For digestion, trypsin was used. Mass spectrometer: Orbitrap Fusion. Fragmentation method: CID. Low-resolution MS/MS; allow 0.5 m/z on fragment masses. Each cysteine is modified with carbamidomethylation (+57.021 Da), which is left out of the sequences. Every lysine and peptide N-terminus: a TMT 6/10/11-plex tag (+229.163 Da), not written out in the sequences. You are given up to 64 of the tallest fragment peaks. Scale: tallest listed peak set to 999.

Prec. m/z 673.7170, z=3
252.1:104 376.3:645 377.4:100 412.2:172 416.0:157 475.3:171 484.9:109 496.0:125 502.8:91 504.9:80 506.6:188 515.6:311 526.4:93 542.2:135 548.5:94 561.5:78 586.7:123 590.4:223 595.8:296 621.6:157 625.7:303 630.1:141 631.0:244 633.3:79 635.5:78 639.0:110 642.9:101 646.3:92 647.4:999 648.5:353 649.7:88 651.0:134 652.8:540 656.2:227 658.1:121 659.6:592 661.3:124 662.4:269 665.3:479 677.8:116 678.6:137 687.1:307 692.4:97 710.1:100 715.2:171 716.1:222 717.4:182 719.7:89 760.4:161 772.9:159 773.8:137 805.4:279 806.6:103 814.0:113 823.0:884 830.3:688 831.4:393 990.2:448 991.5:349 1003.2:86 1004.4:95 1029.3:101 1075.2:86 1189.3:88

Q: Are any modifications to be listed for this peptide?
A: No, none to report.

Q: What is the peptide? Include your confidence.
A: NPYLICPATIGDVK
Conf.: very high

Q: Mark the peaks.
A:
y1: 376.3
y2: 475.3
y3: 590.4
y4: 647.4
y5: 760.4
y8++: 515.6
b4: 717.4
b10++: 687.1
b12++: 772.9
b10-H2O++: 677.8
y1 13C: 377.4
y4 13C: 648.5

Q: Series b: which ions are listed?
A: b4, b10 and b12.

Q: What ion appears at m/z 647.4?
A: The peak at m/z 647.4 comes from y4, that is, the last 4 residues (GDVK), charge 1+.